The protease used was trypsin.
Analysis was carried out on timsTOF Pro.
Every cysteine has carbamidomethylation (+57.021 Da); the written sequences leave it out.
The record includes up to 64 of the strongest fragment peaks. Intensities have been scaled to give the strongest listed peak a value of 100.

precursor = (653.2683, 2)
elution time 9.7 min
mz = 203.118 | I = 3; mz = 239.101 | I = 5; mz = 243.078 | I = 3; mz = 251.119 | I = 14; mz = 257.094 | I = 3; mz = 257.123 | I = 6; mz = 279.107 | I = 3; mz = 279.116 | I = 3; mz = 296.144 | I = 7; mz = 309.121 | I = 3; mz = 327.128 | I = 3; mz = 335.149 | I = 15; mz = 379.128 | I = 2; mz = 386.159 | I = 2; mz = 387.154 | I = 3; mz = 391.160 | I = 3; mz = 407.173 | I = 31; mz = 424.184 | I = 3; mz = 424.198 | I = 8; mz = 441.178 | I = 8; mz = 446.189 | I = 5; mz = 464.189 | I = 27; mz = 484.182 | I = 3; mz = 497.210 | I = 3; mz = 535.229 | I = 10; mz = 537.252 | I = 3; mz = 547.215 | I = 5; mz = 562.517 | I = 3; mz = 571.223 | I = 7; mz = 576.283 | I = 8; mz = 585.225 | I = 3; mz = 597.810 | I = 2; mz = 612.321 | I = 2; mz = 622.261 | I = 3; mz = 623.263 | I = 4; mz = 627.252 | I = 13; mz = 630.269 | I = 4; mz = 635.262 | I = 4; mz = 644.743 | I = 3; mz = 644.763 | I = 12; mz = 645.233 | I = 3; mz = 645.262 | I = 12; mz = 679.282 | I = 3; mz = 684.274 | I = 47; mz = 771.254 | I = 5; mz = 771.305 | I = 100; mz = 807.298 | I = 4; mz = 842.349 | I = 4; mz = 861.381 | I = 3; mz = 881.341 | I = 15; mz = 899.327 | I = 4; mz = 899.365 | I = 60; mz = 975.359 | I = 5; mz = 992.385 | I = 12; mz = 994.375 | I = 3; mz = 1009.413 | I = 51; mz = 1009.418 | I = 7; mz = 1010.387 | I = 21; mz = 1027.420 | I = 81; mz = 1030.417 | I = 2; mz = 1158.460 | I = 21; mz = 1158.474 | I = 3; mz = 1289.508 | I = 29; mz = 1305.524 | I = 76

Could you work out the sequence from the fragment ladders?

Given a precursor m/z of 653.2683 and a charge of 2+, the neutral mass equals 1304.522 Da.

Stepping through the y ions from the C-terminus, beginning from water plus a proton (19.018):
y2 335.149: +316.131 = maybe C(+57.02) + R; order not shown
y3 464.189: +129.040 = E
y4 627.252: +163.063 = Y
y5 684.274: +57.022 = G
y6 771.305: +87.031 = S
y7 899.365: +128.060 = Q
y8 1027.420: +128.055 = Q
y9 1158.460: +131.040 = M
From the final y ion to the whole peptide (MH+): 147.07 = F

Start at 1.007 (a proton) and follow the b series from the N-terminus:
b2 279.116: +278.109 = maybe D + Y, or F + M; order not shown
b3 407.173: +128.057 = Q
b4 535.229: +128.056 = Q
b5 622.261: +87.032 = S
b6 679.282: +57.021 = G
b7 842.349: +163.067 = Y
The whole peptide (MH+ - H2O) lies 445.17 above the last b ion, matching a gap, not read here

Together the steps give FMQQSGYE[316.131], with each open stretch written as its mass.

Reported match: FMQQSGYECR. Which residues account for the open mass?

The gap of 316.131 is C[Carbamidomethyl]R, calculated 316.132.
Total: 1304.528 Da calculated, 1304.522 Da from the precursor.

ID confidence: 99%
Peaks accounted for:
251.119 a_2
257.123 internal-QQ
279.116 b_2
335.149 y_2
386.159 y_6++
407.173 b_3
441.178 y_7-H2O++
464.189 y_3
535.229 b_4
571.223 y_9-NH3++
622.261 b_5
627.252 y_4
644.763 parent-NH3++
645.262 parent-NH3++ M+1
679.282 b_6
684.274 y_5
771.305 y_6
842.349 b_7
899.365 y_7
1009.418 y_8-H2O
1010.387 y_8-NH3
1027.420 y_8
1158.460 y_9
1305.524 parent